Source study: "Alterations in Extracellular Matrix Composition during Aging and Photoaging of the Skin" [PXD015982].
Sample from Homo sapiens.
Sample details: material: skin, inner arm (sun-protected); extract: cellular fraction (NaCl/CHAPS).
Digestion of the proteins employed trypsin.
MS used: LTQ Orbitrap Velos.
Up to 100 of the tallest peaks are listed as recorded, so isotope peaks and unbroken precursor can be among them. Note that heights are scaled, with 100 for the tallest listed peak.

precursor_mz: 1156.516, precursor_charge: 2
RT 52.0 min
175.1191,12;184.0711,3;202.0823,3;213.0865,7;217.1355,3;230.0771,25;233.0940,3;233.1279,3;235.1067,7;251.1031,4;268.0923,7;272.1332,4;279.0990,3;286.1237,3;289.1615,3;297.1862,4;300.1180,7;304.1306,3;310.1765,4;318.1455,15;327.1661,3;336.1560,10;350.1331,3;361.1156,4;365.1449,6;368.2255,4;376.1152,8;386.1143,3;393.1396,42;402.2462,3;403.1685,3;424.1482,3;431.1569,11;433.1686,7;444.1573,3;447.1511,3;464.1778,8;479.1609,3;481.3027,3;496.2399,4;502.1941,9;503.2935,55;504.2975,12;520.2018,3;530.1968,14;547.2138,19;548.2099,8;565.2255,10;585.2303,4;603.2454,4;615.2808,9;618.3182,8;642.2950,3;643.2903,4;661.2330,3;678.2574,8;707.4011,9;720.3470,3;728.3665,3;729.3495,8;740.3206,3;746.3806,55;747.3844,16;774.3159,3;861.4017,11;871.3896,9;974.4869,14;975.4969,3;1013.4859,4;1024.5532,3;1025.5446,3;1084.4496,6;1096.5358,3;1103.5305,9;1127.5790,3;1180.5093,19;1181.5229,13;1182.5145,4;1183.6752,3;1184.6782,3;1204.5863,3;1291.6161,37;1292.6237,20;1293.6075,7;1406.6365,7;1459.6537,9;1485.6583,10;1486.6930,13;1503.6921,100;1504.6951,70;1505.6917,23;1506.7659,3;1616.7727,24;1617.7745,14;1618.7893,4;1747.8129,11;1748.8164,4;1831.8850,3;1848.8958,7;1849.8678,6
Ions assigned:
mz,ion
175.1191,y1
289.1615,y2
402.2462,y3
503.2935,y4
618.3182,y5
746.3806,y6
861.4017,y7
974.4869,y8
1103.5305,y9
1204.5863,y10
1291.6161,y11
1406.6365,y12
1503.6921,y13
1616.7727,y14
1747.8129,y15
230.0771,b2
393.1396,b3
464.1778,b4
565.2255,b5
272.1332,y2-NH3
728.3665,y6-H2O
729.3495,y6-NH3
376.1152,b3-NH3
447.1511,b4-NH3
547.2138,b5-H2O
678.2574,b6-H2O
202.0823,a2
365.1449,a3
213.0865,internal PD
233.0940,internal TM
235.1067,internal YA
251.1031,internal DY-CO
279.0990,internal DY
286.1237,internal ATM-H2O
300.1180,internal PDS
304.1306,internal ATM
318.1455,internal YAT-H2O
336.1560,internal YAT
350.1331,internal DYA
643.2903,internal PDSTEI
504.2975,y4 isotope
747.3844,y6 isotope
975.4969,y8 isotope
1292.6237,y11 isotope
1504.6951,y13 isotope
1505.6917,y13 2nd isotope
1617.7745,y14 isotope
1618.7893,y14 2nd isotope
1748.8164,y15 isotope
Ranked matches: {"NDYATMLPDSTEIDQDTINR": "99%"}
Modified residues: none | Bond coverage: 18 of 19 | Order not shown by the fragments: N1-D2